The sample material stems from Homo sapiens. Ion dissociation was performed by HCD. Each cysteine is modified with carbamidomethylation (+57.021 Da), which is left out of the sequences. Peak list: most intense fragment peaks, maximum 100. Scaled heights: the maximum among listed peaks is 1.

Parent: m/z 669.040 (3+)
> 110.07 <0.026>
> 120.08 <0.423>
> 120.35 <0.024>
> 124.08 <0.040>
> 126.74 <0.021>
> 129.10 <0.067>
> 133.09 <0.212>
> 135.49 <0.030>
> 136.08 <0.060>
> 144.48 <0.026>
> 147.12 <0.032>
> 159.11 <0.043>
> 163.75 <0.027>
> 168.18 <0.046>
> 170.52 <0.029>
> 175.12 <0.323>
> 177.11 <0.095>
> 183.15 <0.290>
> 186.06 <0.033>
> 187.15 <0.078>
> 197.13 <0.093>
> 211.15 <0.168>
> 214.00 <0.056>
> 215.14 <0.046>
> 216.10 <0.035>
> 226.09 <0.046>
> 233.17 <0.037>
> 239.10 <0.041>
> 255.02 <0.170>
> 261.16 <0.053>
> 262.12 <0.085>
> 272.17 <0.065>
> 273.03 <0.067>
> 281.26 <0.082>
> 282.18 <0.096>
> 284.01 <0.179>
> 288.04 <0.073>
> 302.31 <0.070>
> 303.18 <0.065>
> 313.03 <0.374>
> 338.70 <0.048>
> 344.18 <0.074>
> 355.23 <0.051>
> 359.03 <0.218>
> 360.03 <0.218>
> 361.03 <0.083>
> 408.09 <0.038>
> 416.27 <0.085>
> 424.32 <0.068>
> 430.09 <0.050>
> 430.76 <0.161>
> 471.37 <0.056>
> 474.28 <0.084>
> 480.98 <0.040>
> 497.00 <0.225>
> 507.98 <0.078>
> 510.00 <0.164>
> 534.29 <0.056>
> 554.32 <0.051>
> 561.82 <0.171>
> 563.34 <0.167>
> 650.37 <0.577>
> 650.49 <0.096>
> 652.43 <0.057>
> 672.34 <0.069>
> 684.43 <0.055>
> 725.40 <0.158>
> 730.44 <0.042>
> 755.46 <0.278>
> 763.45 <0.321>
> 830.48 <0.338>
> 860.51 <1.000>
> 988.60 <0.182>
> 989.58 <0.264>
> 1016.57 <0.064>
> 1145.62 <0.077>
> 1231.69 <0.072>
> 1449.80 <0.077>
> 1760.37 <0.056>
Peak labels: y1 175.12 | y2 303.18 | y3 416.27 | y4 563.34 | y5 650.37 | y6 763.45 | y7 860.51 | y7^2 430.76 | b4 474.28 | b7 755.46 | b9 1016.57 | b10 1145.62 | PIA internal 282.18 | PIAFNE internal 672.34 | immonium F 120.08
Candidates:
* KITMPIAFNEPLSFLQR, probability 0.99
Elemental formula: C93H149N23O24S; Calculated mass: 2004.0867 Da; Explained intensity: 39%; Source protein: Oxysterol-binding protein-related protein 2 (OSBPL2, Q9H1P3); Measured neutral mass: 2004.098 Da; Residues whose order the peaks leave open: K1-M4, P5-A7, F8-N9